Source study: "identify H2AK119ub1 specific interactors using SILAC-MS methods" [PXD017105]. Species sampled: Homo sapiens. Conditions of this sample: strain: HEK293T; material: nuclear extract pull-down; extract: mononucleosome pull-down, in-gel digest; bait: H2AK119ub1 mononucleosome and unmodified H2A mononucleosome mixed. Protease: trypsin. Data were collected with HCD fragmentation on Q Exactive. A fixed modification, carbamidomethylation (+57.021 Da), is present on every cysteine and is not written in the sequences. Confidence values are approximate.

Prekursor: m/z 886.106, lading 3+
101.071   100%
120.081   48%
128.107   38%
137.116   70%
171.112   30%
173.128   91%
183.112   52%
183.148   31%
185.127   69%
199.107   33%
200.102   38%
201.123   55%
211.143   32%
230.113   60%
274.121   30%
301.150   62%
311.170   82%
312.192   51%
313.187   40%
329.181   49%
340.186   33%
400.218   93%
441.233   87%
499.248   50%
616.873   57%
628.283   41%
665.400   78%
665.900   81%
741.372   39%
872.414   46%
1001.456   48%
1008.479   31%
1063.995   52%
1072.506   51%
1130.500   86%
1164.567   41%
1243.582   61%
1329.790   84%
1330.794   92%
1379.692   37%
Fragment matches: y1 (185.127), y4 (499.248), y6 (741.372), y7 (872.414), y8 (1001.456), y9 (1130.500), y10 (1243.582), y11 (1379.692), y16++ (1008.479), y17++ (1072.506), y19++ (1164.567), b2 (201.123), b3 (329.181), b4 (400.218), y17-NH3++ (1063.995), b2-H2O (183.112), b3-H2O (311.170), a2 (173.128), internal QA (200.102), internal TQ (230.113), internal CL (274.121), internal TQA (301.150), internal QAI (313.187), immonium Q (101.071), immonium F (120.081)
Top candidate: VTQAIQSFCLEK[+8.0142]IEEMLENAER[+10.0083]
Reliability: almost certain
PTMs: a heavy SILAC label on K12 and a heavy SILAC label on R22
Monoisotopic mass: 2655.3003 Da
Share of listed intensity explained: 63%
Bonds covered: 13 of 21
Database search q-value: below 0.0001
Species: Homo sapiens
Precursor neutral mass: 2655.296 Da